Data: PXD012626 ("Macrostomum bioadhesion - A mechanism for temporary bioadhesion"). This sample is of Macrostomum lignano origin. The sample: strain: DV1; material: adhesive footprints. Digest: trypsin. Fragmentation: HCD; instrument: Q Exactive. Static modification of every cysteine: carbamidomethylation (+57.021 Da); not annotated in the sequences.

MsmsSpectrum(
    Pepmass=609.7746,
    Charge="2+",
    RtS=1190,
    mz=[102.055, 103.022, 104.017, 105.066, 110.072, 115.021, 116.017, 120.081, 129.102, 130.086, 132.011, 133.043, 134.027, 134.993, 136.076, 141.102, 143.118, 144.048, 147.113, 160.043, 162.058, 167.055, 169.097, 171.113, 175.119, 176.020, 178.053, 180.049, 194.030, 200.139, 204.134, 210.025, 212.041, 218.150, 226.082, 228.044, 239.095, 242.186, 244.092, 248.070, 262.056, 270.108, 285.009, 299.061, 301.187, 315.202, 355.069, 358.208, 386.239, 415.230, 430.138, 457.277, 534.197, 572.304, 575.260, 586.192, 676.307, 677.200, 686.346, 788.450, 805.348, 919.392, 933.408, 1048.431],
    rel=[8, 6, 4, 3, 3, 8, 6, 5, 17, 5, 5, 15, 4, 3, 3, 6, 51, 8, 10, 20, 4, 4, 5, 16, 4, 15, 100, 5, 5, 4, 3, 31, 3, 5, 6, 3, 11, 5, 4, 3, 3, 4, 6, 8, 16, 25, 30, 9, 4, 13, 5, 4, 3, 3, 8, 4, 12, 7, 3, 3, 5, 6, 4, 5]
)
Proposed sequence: unidentified